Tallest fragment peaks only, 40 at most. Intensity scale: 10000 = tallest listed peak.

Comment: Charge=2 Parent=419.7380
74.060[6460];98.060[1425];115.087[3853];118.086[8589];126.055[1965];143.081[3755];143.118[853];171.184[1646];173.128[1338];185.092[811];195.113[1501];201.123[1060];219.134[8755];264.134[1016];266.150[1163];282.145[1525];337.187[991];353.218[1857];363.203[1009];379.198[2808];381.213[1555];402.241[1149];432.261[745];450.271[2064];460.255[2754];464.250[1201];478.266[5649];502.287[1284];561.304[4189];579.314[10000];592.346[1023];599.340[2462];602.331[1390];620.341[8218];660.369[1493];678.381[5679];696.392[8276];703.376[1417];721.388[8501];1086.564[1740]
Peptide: AAPPPSVTV, 99%
Intensity explained: 80%
Bond coverage: 5 of 8
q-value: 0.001
Neutral mass: 837.461 Da
Stretches of unproven order: P5-V7
What each peak is:
- immonium T, 74.06
- a2, 115.09
- y1, 118.09
- b2, 143.08
- int. PS, 185.09
- int. PP, 195.11
- y2-H2O, 201.12
- y2, 219.13
- int. PPS-H2O, 264.13
- int. APP, 266.15
- int. PPS, 282.15
- b4, 337.19
- int. APPP, 363.20
- int. PPPS, 379.20
- int. PPSV, 381.21
- int. PPPSV, 478.27
- y5, 502.29
- int. PPPSVT, 579.31
- a7, 592.35
- y6, 599.34
- b7-H2O, 602.33
- b7, 620.34
- y7-H2O, 678.38
- y7, 696.39
- b8-H2O, 703.38
- b8, 721.39

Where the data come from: Sample origin: Homo sapiens. Sample conditions: run type: fraction series; strain: SK-N-MC expressing HLA-A*02:01; material: cells; health: Ewing sarcoma; treatment: untreated; extract: HLA class I peptides (bb7.2 immunoprecipitation); fraction: 2. The peptides were not produced by a protease digestion step. MS instrument: Orbitrap Fusion.